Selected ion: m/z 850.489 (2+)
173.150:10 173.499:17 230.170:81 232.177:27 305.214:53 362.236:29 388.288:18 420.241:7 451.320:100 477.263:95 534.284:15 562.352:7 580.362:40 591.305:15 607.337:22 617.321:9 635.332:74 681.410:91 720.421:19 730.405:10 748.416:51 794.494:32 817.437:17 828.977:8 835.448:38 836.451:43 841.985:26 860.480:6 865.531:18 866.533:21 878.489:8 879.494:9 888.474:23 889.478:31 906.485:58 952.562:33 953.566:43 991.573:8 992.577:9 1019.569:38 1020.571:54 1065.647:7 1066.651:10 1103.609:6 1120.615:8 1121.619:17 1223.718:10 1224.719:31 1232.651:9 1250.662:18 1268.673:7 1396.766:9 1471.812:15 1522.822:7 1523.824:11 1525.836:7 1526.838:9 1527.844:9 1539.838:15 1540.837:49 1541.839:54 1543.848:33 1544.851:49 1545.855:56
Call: [+304.2071]-GDGTISAITEK[+304.2071]
Probability correct: 99%
Chemical formula: C61[13C]14H128N14[15N]4O25; Monoisotopic mass: 1698.9649 Da; Backbone bonds with an ion: 10 of 10; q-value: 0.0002; Source protein: Sodium- and chloride-dependent GABA transporter 3 (Slc6a11, P31647); Location: 613-623; Measured neutral mass: 1698.963 Da; Order not fixed by the main ion series: none
Peak identities: intact tag (305.214) | b1 (362.236) | y1 (451.320) | b2 (477.263) | b3 (534.284) | y2-18 (562.352) | y2 (580.362) | a4 (607.337) | b4-18 (617.321) | b4 (635.332) | y3 (681.410) | a5 (720.421) | b5-18 (730.405) | b5 (748.416) | y4 (794.494) | b6-18 (817.437) | b6 (835.448) | y5 (865.531) | a7 (878.489) | b7-18 (888.474) | b7 (906.485) | y6 (952.562) | a8 (991.573) | a8 isotope (992.577) | b8 (1019.569) | y7 (1065.647) | y7 isotope (1066.651) | b9 (1120.615) | y9 (1223.718)

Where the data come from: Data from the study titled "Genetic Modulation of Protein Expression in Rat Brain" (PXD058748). Taxon: Rattus norvegicus. Whole brain lysed in urea, Lys-C and trypsin digestion, 11-plex or 16-plex TMT labelling, offline basic reversed-phase fractionation, acidic LC-MS/MS on Orbitrap Fusion. The sample: material: whole brain. Digested with trypsin. The measurements used Orbitrap Fusion as the mass spectrometer and HCD for fragmentation.